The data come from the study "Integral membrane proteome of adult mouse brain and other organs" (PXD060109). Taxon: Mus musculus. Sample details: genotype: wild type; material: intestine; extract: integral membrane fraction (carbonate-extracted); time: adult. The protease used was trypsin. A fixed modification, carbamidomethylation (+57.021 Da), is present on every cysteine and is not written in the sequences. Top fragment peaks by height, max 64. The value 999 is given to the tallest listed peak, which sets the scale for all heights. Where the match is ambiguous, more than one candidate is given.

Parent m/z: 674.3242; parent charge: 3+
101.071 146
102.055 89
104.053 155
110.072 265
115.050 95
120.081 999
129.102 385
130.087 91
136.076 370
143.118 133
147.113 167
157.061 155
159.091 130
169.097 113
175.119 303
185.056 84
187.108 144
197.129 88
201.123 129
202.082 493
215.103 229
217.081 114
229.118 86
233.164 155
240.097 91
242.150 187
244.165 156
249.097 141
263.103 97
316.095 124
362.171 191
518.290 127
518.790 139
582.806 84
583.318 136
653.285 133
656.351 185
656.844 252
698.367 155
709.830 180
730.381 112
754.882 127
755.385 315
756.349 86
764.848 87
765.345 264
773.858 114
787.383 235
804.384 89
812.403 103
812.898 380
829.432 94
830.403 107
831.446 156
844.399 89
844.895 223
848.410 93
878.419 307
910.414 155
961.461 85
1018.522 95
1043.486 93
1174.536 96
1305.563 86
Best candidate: VDFLQLMMNSHNNSKDK, 0.98
Mods: none; Chemical formula: C85H137N25O28S2; Calculated mass: 2019.9506 Da; Precursor error: +0.1 ppm; Explained intensity: 36%; Cleavages seen: 8 of 16; Order not shown by the fragments: V1-D2, N9-D16
Matched peaks:
ion	m/z
imm(F)	120.081
y_1-H2O+	129.102
imm(H)	110.072
y_13-NH3++	765.345
b_2+	215.103
b_3+	362.171
y_12++	709.830
y_1+	147.113
imm(M)	104.053
imm(Q)	101.071
a_2+	187.108
y_11++	653.285
y_13++	773.858
y_14++	830.403
y_10+	1174.536
b_7-H2O+	829.432
y_9+	1043.486
y_1-NH3+	130.087
y_13-H2O++	764.848
y_11+	1305.563